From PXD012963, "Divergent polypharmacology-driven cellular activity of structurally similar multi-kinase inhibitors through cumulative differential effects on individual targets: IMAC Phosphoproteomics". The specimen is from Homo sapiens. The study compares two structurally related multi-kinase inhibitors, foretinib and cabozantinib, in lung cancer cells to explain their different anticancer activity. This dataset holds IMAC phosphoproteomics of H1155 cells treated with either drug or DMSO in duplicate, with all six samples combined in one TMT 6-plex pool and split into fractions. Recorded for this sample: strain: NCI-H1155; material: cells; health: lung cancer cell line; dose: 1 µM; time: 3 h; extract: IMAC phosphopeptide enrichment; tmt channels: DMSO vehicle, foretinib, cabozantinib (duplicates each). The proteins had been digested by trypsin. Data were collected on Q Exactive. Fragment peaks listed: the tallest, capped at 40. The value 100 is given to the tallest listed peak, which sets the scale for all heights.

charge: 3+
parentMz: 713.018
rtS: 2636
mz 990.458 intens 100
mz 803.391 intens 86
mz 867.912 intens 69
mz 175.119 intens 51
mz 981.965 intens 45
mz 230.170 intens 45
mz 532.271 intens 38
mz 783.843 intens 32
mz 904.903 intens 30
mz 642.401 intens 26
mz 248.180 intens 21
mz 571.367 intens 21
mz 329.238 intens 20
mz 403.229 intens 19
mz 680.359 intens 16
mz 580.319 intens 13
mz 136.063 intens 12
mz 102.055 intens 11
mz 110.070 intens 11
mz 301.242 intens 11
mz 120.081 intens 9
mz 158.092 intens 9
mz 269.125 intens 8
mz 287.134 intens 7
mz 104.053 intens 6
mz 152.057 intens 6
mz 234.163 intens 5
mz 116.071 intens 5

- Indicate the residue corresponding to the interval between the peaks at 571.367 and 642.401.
  The separation is 71.034, consistent with alanine (A) at residue mass 71.037.

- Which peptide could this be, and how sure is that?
  [TMT6plex]-VLEAMTERAEMDEVER - 99%

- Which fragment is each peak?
  E immonium 102.055; M immonium 104.053; y(1)-NH3 158.092; y(1) 175.119; tag ion 230.170; y(2)-NH3 287.134; a(1) 301.242; b(1) 329.238; y(3) 403.229; y(4) 532.271; b(3) 571.367; b(8) 2+ 580.319; b(4) 642.401; b(10) 2+ 680.359; y(13) 2+ 783.843; b(12) 2+ 803.391; b(13) 2+ 867.912; y(15) 2+ 904.903; b(15) 2+ 981.965